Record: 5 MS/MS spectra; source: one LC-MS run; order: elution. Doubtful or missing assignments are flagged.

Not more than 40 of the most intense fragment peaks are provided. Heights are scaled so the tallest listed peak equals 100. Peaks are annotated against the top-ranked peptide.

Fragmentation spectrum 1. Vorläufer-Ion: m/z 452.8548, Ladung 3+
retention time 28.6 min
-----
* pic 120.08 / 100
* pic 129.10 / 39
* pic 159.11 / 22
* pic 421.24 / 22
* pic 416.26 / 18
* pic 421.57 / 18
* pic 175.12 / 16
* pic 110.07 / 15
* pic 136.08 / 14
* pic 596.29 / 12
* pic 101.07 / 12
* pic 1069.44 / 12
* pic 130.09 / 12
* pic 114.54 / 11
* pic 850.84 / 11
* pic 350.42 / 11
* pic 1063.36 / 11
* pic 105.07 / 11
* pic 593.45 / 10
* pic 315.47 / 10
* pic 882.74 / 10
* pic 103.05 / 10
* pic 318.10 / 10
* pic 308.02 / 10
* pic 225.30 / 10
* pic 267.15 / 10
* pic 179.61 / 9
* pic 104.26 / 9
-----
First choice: not identified

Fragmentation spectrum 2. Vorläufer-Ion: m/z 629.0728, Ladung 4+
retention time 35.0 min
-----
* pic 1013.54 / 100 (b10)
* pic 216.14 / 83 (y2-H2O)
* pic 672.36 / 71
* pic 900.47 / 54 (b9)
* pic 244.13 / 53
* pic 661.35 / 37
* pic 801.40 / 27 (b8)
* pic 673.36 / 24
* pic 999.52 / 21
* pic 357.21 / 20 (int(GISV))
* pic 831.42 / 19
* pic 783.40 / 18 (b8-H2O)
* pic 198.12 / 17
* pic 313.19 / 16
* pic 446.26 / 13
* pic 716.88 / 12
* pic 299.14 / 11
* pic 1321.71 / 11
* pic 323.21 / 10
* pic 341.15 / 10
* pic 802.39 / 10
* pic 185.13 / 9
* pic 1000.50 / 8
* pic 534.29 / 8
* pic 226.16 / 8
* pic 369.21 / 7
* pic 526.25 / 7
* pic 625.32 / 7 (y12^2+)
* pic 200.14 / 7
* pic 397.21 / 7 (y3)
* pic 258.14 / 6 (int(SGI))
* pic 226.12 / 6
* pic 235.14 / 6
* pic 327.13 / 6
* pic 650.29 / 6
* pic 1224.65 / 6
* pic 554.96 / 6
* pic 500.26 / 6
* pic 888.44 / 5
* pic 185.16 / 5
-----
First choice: LEDSGISVVIGGHDSPSPRGVGYSK (35%); or another sequence or form (65%)

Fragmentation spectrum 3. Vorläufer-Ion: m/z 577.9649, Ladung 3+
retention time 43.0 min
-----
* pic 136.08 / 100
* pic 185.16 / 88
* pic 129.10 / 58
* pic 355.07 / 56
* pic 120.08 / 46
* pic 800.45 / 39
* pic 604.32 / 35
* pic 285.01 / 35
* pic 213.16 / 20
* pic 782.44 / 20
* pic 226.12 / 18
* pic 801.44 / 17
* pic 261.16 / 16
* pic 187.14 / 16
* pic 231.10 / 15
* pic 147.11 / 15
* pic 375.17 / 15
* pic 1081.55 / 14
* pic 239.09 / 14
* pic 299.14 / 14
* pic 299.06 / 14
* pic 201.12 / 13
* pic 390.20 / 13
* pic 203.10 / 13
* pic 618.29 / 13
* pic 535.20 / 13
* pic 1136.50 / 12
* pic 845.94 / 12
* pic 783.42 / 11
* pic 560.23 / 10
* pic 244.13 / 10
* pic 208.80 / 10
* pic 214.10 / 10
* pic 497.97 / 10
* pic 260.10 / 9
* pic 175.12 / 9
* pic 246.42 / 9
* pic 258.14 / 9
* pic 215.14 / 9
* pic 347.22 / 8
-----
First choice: none found

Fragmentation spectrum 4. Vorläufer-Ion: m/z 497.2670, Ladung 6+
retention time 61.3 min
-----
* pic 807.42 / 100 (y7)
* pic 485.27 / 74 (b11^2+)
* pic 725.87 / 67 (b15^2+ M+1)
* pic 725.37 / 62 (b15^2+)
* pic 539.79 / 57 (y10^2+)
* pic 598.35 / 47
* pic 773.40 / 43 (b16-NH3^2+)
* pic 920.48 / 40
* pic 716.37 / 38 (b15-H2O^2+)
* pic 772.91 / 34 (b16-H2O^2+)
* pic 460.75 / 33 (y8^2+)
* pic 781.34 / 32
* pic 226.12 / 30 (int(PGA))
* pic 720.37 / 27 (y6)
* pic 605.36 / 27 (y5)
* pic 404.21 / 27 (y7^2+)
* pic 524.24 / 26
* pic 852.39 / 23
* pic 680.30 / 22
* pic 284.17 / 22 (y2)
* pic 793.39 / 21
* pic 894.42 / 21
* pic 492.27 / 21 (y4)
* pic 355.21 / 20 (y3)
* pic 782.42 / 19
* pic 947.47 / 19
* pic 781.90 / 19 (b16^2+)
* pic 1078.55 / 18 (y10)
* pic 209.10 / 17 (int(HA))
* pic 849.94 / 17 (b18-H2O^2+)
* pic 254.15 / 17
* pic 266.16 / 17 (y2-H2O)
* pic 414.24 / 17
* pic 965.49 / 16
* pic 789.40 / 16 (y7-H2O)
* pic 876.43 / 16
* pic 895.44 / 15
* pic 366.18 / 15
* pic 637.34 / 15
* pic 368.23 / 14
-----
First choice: KIADALASAAGHLDDLPGALSALSDLHAHK (90%)
Share of listed intensity explained: 67%

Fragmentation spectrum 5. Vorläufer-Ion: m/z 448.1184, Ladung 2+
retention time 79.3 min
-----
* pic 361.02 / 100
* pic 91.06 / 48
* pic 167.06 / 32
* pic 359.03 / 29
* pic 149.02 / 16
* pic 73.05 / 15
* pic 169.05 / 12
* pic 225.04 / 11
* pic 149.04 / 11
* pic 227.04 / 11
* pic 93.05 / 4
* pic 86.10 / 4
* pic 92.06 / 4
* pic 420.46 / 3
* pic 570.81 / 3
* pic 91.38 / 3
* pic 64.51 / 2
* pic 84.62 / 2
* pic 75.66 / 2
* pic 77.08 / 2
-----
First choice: none found

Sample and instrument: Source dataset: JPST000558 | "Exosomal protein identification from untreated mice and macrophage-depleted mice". Origin (species): Mus musculus. The study asks which proteins on plasma-derived exosomes may relate to exosome clearance, which is delayed in mice lacking macrophages. Exosomes from the plasma of macrophage-depleted mice and of untreated control mice were compared by proteomics, with three samples per group. Conditions of this sample: material: plasma-derived exosomes; treatment: macrophage depletion. The protein sample was treated with trypsin for digestion. Measurements were performed with Q Exactive as the instrument.